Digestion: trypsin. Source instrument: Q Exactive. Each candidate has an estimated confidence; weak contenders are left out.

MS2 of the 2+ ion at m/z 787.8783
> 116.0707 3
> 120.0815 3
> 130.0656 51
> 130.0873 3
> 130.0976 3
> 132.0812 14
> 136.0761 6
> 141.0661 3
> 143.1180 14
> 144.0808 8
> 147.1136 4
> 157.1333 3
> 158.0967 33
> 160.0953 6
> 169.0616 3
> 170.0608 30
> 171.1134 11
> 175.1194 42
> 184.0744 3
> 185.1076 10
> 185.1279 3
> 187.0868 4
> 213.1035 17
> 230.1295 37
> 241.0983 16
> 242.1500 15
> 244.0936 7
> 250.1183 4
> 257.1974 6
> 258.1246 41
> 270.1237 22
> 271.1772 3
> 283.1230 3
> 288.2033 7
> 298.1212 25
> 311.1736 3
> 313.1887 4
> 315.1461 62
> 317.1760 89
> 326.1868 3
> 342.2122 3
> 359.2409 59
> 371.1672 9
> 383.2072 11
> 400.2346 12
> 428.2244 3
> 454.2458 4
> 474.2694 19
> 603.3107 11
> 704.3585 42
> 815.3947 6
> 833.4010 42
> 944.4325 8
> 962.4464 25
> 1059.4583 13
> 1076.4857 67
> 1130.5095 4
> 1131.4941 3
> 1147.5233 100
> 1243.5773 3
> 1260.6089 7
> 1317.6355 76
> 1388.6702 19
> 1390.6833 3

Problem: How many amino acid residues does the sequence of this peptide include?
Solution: Residue count: 14.

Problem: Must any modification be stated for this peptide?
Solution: No.

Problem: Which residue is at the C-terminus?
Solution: The residue is arginine (R).

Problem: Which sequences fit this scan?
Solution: WAGLANEETEDALR, probability 99%

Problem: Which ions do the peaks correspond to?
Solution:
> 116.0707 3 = ?
> 120.0815 3 = ?
> 130.0656 51 = ?
> 130.0873 3 = ?
> 130.0976 3 = ?
> 132.0812 14 = ?
> 136.0761 6 = ?
> 141.0661 3 = ?
> 143.1180 14 = internal-GL-CO
> 144.0808 8 = ?
> 147.1136 4 = ?
> 157.1333 3 = internal-LA-CO
> 158.0967 33 = ?
> 160.0953 6 = ?
> 169.0616 3 = ?
> 170.0608 30 = ?
> 171.1134 11 = internal-GL
> 175.1194 42 = y1+
> 184.0744 3 = ?
> 185.1076 10 = ?
> 185.1279 3 = internal-LA
> 187.0868 4 = ?
> 213.1035 17 = ?
> 230.1295 37 = a2+
> 241.0983 16 = ?
> 242.1500 15 = internal-AGL
> 244.0936 7 = internal-NE
> 250.1183 4 = ?
> 257.1974 6 = ?
> 258.1246 41 = b2+
> 270.1237 22 = ?
> 271.1772 3 = y2-NH3+
> 283.1230 3 = ?
> 288.2033 7 = y2+
> 298.1212 25 = ?
> 311.1736 3 = ?
> 313.1887 4 = internal-AGLA
> 315.1461 62 = b3+
> 317.1760 89 = ?
> 326.1868 3 = ?
> 342.2122 3 = y3-NH3+
> 359.2409 59 = y3+
> 371.1672 9 = ?
> 383.2072 11 = ?
> 400.2346 12 = ?
> 428.2244 3 = ?
> 454.2458 4 = ?
> 474.2694 19 = y4+
> 603.3107 11 = y5+
> 704.3585 42 = y6+
> 815.3947 6 = y7-H2O+
> 833.4010 42 = y7+
> 944.4325 8 = y8-H2O+
> 962.4464 25 = y8+
> 1059.4583 13 = y9-NH3+
> 1076.4857 67 = y9+
> 1130.5095 4 = ?
> 1131.4941 3 = ?
> 1147.5233 100 = y10+
> 1243.5773 3 = y11-NH3+
> 1260.6089 7 = y11+
> 1317.6355 76 = y12+
> 1388.6702 19 = y13+
> 1390.6833 3 = ?

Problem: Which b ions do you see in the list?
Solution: b2 and b3.

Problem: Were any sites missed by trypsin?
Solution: None.

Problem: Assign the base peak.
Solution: You are looking at y10+ at m/z 1147.5233, which corresponds to the last 10 residues (ANEETEDALR), charge 1+.

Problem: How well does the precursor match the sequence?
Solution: Error in ppm: +3.0 (calculated m/z 787.8759).